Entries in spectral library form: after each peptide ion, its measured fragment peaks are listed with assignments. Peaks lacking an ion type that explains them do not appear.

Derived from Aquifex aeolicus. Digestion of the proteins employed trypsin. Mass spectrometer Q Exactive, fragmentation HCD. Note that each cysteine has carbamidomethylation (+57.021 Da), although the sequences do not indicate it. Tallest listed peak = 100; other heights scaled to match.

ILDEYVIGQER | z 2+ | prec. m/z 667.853
175.119  10 [y(1)], 199.180  49 [a(2)], 201.123  21 [int. LD-CO], 227.175  19 [b(2)], 229.118  10 [int. LD],
245.076  11 [int. DE], 258.107  4 [int. QE], 265.118  5 [int. EY-CO], 293.111  4 [int. EY], 342.202  14 [b(3)],
358.161  8 [int. LDE], 408.139  12 [int. DEY], 443.250  4 [a(4)], 471.243  6 [b(4)], 489.241  45 [y(4)],
507.210  8 [int. DEYV], 521.223  9 [int. LDEY], 602.325  49 [y(5)], 634.313  4 [b(5)], 701.393  50 [y(6)],
864.456  39 [y(7)], 975.480  5 [y(8)-H2O], 993.499  24 [y(8)], 1108.526  100 [y(9)], 1221.606  17 [y(10)]
Conf.: near certain, 99%

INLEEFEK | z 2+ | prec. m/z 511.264
200.140  19 [a(2)], 211.108  19 [b(2)-NH3], 228.134  60 [b(2)], 258.143  16 [y(2)-H2O], 276.155  21 [y(2)],
357.176  9 [int. NLE], 423.223  27 [y(3)], 452.251  12 [b(4)-H2O], 453.238  10 [b(4)-NH3], 486.220  9 [int. NLEE],
534.250  10 [y(4)-H2O], 552.265  37 [y(4)], 663.295  11 [y(5)-H2O], 681.308  39 [y(5)], 794.393  90 [y(6)],
891.410  48 [y(7)-NH3], 908.435  100 [y(7)]
Conf.: near certain, 99%

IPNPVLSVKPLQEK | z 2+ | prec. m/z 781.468
169.133  11 [int. PV-CO], 183.149  23 [a(2)], 184.107  7 [int. PN-CO], 197.129  14 [int. PV], 201.124  8 [int. LS],
211.144  26 [b(2)], 212.103  52 [int. PN], 213.159  5 [int. VL], 258.145  8 [y(2)-H2O], 276.155  6 [y(2)],
310.212  17 [int. PVL], 311.171  9 [int. NPV], 325.188  28 [b(3)], 387.190  6 [y(3)-NH3], 408.224  17 [int. PNPV],
493.315  12 [a(5)], 521.311  38 [b(5)], 596.340  7 [y(5)-H2O], 614.349  48 [y(5)], 619.379  73 [y(11)++],
634.396  11 [b(6)], 667.891  5 [y(12)-NH3++], 676.401  29 [y(12)++], 716.417  9 [y(13)-NH3++], 724.927  100 [y(13)++],
742.450  26 [y(6)], 772.467  8 [parent-H2O++], 772.958  15 [parent-NH3++], 841.515  14 [y(7)], 928.545  52 [y(8)],
948.589  5 [b(9)], 1041.628  47 [y(9)], 1140.703  11 [y(10)], 1237.751  74 [y(11)], 1351.790  37 [y(12)]
Conf.: near certain, 99%